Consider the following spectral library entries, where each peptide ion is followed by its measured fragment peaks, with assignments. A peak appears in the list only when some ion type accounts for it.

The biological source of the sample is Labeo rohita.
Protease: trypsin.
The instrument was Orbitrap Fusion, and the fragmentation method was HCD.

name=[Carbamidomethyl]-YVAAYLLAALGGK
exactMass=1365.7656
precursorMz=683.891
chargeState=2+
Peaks
129.101, 35 <y1-H2O>; 136.074, 34 <Y immonium>; 147.112, 31 <y1>; 193.096, 872 <a1>; 204.133, 22 <y2>; 256.162, 15 <internal LAA>; 261.153, 90 <y3>; 292.163, 999 <a2>
306.140, 25 <internal AAY>; 320.158, 272 <b2>; 348.187, 17 <internal AYL>; 369.247, 29 <internal LLAA>; 374.237, 94 <y4>; 391.195, 222 <b3>; 419.225, 55 <internal AAYL>; 445.274, 99 <y5>
462.232, 81 <b4>; 516.310, 136 <y6>; 625.292, 24 <b5>; 629.391, 115 <y7>; 738.380, 21 <b6>; 742.476, 122 <y8>; 905.537, 187 <y9>; 976.572, 171 <y10>
1047.609, 625 <y11>; 1146.679, 74 <y12>
//
How sure: very likely

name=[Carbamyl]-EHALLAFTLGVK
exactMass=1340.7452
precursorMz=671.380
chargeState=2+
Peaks
110.070, 611 <H immonium>; 120.080, 694 <F immonium>; 129.101, 291 <y1-H2O>; 130.085, 206 <y1-NH3>; 147.111, 431 <y1>; 185.125, 250 <internal AL>; 310.111, 999 <b2>; 381.147, 753 <b3>
494.229, 475 <b4>; 585.357, 558 <y11++>; 735.434, 291 <y7>; 848.510, 573 <y8>; 961.599, 804 <y9>; 1032.634, 964 <y10>
//
How sure: very likely